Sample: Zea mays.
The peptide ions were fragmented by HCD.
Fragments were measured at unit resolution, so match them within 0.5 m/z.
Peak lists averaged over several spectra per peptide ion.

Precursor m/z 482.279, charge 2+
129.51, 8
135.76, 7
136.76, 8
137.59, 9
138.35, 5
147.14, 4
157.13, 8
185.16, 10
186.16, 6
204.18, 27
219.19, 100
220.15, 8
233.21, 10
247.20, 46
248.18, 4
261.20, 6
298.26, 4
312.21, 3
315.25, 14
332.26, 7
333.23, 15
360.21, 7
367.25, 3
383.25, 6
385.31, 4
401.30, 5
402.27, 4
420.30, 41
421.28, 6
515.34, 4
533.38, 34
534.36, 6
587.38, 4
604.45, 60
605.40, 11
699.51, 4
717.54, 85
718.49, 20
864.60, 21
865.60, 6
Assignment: VFLALSEGK (0.99)
PTMs: none; Chemical formula: C45H74N10O13; Matched intensity: 81%
Ions assigned: y1 at 147.14, y2 at 204.18, a2 at 219.19, b2 at 247.20, y3-H2O at 315.25, a3 at 332.26, y3 at 333.23, b3 at 360.21, y4 at 420.30, y4 13C at 421.28, y5-H2O at 515.34, y5 at 533.38, y5 13C at 534.36, y6-NH3 at 587.38, y6 at 604.45, y6 13C at 605.40, y7-H2O at 699.51, y7 at 717.54, y7 13C at 718.49, y8 at 864.60, y8 13C at 865.60